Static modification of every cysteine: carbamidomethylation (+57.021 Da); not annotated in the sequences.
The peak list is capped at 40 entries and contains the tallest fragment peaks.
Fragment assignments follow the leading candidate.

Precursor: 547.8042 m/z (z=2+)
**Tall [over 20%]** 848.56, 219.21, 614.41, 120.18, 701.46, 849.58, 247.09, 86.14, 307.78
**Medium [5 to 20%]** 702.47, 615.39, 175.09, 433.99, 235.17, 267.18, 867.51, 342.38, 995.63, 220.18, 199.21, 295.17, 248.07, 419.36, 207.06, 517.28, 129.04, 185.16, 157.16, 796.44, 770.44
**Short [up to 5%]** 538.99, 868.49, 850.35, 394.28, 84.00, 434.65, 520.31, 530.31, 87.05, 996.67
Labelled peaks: 175.09 y1; 517.28 y5; 614.41 y6; 307.78 y6^2; 701.46 y7; 848.56 y8; 995.63 y9; 247.09 b2; 394.28 b3; 157.16 y1-H2O; 219.21 a2; 538.99 prec-H2O^2; 86.14 immonium L/I; 120.18 immonium F; 615.39 y6+i; 702.47 y7+i; 849.58 y8+i; 996.67 y9+i
Proposed sequence: VFFSPSAALR
Estimated probability: 0.99
PTMs: none | Error: +1.7 ppm | Intensity explained: 81% | Cleavages seen: 6 of 9 | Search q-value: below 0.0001 | Source protein: NUP210 Ig-like domain-containing protein (TGME49_297745, S8GJZ6) | Protein positions: 1125-1134 | Species: Toxoplasma gondii | Neutral mass: 1093.594 Da | Stretches of unproven order: S6-L9

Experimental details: The sample originates from Toxoplasma gondii. Isolated conoid preparation run on 12% Bis-Tris SDS-PAGE, lanes cut into three sections and pooled, in-gel trypsin digestion; 2 h gradient on C18 CSH nanocolumn, Orbitrap Eclipse OT-IT-HCD. The proteins had been digested by trypsin. The mass spectrometer was Orbitrap Eclipse. Expect fragment mass errors of up to 0.5 m/z.